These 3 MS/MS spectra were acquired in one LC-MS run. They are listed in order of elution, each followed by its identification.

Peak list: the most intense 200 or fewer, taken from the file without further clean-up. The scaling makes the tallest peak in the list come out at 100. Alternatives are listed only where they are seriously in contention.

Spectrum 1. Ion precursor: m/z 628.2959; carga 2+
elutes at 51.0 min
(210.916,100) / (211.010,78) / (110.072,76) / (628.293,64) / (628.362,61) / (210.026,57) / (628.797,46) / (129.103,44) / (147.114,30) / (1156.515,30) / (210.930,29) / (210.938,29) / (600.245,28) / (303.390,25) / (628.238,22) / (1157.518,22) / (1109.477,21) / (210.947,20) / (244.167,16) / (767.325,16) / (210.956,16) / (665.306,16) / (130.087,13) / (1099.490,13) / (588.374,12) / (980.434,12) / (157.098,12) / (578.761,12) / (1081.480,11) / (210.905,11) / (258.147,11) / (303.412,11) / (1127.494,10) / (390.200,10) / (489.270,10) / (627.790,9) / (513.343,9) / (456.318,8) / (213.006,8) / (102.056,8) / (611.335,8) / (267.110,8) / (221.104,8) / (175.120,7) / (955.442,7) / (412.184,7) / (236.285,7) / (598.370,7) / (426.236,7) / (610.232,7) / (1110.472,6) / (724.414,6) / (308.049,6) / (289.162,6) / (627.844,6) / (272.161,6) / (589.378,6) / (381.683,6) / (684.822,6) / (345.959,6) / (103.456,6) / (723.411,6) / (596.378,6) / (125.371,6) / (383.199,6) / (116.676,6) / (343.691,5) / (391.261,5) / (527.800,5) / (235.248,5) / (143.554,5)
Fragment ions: 102.056 imm. E | 129.103 a2 | 130.087 y1-NH3 | 147.114 y1 | 157.098 b2 | 258.147 y2-H2O | 390.200 y3 | 489.270 y4 | 578.761 y11^2 | 628.293 precursor^2 | 628.797 precursor^2 iso1 | 767.325 b8 | 955.442 y8 | 980.434 b10 | 1081.480 y10-H2O | 1099.490 y10 | 1109.477 b11 | 1110.472 b11 iso1 | 1156.515 y11 | 1157.518 y11 iso1
Assignment: VGGSSEVEVNEK and a sodium ion in place of a proton (+21.982 Da), position not fixed by the fragments [0.90]

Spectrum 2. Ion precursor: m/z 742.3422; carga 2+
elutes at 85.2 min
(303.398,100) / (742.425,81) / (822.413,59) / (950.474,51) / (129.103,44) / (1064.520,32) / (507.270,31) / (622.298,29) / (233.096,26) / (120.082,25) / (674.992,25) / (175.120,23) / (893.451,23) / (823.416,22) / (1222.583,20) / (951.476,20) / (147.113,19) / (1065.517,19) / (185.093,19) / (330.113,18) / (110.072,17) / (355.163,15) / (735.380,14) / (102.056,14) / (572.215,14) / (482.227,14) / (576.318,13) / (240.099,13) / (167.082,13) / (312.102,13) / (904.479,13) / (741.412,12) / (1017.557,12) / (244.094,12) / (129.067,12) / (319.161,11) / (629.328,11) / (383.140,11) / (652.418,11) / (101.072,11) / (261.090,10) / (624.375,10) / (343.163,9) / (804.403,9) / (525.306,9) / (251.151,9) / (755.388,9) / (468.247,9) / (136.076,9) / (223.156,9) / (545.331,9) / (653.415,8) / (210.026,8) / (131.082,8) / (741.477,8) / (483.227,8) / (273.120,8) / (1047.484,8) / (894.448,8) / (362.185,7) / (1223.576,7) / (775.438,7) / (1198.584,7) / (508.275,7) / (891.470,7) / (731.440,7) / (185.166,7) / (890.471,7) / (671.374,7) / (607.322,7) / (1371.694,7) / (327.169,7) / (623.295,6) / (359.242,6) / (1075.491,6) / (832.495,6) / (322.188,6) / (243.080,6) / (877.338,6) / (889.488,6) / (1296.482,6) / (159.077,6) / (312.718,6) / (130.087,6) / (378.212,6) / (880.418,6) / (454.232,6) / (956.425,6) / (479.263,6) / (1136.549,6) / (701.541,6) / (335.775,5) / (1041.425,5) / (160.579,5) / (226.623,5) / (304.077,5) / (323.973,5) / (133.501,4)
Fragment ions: 102.056 a1 | 120.082 imm. F | 175.120 y1 | 233.096 a2 | 243.080 b2-H2O | 261.090 b2 | 273.120 internal SAN | 322.188 y2 | 330.113 b3-H2O | 507.270 y4 | 508.275 y4 iso1 | 572.215 b6-H2O | 622.298 y5 | 623.295 y5 iso1 | 735.380 y6 | 804.403 y7-H2O | 822.413 y7 | 823.416 y7 iso1 | 893.451 y8 | 894.448 y8 iso1 | 950.474 y9 | 951.476 y9 iso1 | 1047.484 y10-NH3 | 1064.520 y10 | 1065.517 y10 iso1 | 1222.583 y12 | 1223.576 y12 iso1
Assignment: EMSANGASLDANFR picked at isotope +1 [0.99]

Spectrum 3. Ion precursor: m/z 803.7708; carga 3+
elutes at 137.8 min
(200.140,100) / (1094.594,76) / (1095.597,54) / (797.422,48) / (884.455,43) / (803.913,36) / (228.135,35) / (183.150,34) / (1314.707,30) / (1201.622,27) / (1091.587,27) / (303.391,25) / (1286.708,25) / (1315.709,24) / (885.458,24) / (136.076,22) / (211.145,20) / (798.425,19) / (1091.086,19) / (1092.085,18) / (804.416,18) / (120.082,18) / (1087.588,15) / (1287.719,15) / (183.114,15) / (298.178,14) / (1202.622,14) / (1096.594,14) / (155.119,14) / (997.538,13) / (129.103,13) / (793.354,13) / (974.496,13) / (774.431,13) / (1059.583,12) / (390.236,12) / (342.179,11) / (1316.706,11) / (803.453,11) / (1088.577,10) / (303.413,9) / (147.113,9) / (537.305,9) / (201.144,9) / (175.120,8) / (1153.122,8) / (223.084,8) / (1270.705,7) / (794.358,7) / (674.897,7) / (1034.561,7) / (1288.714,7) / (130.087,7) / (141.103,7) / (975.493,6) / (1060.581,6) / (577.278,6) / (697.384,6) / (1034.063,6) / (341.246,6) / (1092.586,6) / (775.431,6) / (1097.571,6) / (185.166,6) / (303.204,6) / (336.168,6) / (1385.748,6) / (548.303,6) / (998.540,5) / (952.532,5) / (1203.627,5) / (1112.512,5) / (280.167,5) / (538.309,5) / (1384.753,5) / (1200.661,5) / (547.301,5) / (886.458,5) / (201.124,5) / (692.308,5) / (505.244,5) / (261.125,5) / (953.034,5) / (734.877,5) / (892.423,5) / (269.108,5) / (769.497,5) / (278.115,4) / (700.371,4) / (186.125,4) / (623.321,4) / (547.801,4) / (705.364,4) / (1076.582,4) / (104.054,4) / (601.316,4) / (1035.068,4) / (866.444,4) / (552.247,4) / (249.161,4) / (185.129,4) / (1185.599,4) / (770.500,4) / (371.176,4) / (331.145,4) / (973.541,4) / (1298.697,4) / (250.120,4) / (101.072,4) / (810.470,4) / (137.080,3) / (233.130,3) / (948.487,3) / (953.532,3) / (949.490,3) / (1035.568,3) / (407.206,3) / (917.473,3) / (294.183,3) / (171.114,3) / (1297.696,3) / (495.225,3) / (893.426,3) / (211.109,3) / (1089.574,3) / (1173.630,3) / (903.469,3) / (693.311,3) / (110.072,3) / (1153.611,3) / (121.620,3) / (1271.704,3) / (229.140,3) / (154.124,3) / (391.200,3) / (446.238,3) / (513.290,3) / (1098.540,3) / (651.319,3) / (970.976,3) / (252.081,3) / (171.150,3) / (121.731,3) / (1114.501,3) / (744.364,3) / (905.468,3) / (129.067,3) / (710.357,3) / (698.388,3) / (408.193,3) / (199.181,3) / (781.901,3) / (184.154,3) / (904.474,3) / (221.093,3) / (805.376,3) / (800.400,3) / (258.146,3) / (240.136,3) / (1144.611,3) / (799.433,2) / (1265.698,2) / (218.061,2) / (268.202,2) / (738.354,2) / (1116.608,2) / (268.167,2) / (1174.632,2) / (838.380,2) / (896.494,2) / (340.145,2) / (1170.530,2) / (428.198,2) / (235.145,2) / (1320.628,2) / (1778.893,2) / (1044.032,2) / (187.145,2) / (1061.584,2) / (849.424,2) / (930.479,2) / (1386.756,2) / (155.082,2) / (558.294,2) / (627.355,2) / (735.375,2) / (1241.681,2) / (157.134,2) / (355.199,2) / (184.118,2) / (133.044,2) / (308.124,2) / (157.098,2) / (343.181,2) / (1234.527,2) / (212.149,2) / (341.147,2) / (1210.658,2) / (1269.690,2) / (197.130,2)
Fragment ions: 120.082 imm. F | 129.103 y1-H2O | 130.087 y1-NH3 | 133.044 imm. C(cam) | 136.076 imm. Y | 137.080 imm. Y iso1 | 147.113 y1 | 157.098 internal GV | 171.114 internal GL | 183.114 internal LS-H2O | 183.150 internal PL-CO | 184.118 internal LS-H2O iso1 | 184.154 internal PL-CO iso1 | 200.140 a2 | 201.124 internal LS | 201.144 a2 iso1 | 211.109 b2-NH3 | 211.145 internal PL | 212.149 internal PL iso1 | 218.061 internal C[+57.0215]G | 228.135 b2 | 229.140 b2 iso1 | 233.130 internal PY-CO | 250.120 internal NY-CO | 261.125 internal PY | 268.167 internal GLP | 278.115 internal NY | 280.167 internal PLS-H2O | 298.178 internal PLS | 303.204 y3 | 331.145 internal LC[+57.0215]G | 342.179 b3 | 343.181 b3 iso1 | 371.176 internal PLC[+57.0215] | 390.236 y4 | 391.200 internal INY | 408.193 internal PYF | 428.198 internal PLC[+57.0215]G | 495.225 internal SPYF | 505.244 b4 | 537.305 y5 | 538.309 y5 iso1 | 547.301 internal NYLR | 548.303 internal NYLR iso1 | 552.247 internal PYFSG | 558.294 internal PLSPY | 601.316 b10^2 | 651.319 internal PYFSGV | 697.384 b12-H2O^2 | 700.371 y6 | 705.364 internal PLSPYF | 774.431 b6 | 775.431 b6 iso1 | 797.422 y7 | 798.425 y7 iso1 | 799.433 y7 iso2 | 866.444 y8-H2O | 884.455 y8 | 885.458 y8 iso1 | 886.458 y8 iso2 | 952.532 y17^2 | 953.034 y17^2 iso1 | 953.532 y17^2 iso2 | 997.538 y9 | 998.540 y9 iso1 | 1034.063 y18^2 | 1034.561 y18^2 iso1 | 1035.068 y18^2 iso2 | 1035.568 y18^2 iso3 | 1076.582 y10-H2O | 1091.086 y19^2 | 1091.587 y19^2 iso1 | 1092.085 y19^2 iso2 | 1092.586 y19^2 iso3 | 1094.594 y10 | 1095.597 y10 iso1 | 1096.594 y10 iso2 | 1173.630 a10 | 1174.632 a10 iso1 | 1201.622 b10 | 1202.622 b10 iso1 | 1203.627 b10 iso2 | 1286.708 a11 | 1287.719 a11 iso1 | 1288.714 a11 iso2 | 1314.707 b11 | 1315.709 b11 iso1 | 1316.706 b11 iso2
Assignment: NINYLRPLC[+57.0215]GLPLSPYFSGVK picked at isotope +1 [0.99]

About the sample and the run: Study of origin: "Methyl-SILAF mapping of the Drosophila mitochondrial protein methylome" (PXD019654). Species: Drosophila melanogaster. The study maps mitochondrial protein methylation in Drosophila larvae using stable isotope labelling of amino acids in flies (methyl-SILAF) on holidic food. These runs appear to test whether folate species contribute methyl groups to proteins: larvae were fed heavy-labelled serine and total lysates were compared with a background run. Protease: trypsin. Fragmented by HCD.